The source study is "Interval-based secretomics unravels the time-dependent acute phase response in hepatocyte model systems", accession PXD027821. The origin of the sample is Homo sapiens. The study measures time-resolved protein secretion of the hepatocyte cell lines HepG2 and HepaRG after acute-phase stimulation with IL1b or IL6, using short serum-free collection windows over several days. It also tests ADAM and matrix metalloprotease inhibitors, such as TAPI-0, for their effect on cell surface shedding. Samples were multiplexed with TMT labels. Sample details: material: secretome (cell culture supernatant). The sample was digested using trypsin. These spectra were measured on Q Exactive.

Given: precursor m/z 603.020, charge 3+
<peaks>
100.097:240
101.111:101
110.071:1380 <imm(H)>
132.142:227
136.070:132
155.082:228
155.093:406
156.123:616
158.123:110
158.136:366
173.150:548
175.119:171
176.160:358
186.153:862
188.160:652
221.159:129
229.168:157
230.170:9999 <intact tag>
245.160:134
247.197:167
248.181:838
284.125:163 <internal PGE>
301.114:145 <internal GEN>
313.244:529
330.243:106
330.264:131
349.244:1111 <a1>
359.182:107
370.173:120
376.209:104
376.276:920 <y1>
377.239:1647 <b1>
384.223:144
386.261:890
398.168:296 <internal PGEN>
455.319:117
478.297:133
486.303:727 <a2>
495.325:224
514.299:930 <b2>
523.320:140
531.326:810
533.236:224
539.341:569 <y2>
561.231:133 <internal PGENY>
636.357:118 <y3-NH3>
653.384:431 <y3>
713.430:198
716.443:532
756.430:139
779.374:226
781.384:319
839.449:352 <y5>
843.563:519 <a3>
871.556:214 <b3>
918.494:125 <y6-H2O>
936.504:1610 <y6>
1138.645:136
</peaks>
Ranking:
1. [+229.1629]-FHK[+229.1629]PGENYK[+229.1629] | 0.99
Modifications: a TMT 6/10/11-plex tag on the N-terminus, a TMT 6/10/11-plex tag on K3 and a TMT 6/10/11-plex tag on K9
Calculated monoisotopic mass: 1806.0397 Da
Cleavages seen: 7 of 8
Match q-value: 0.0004
From protein: Glutamine--tRNA ligase (QARS1, P47897)
Protein's organism: Homo sapiens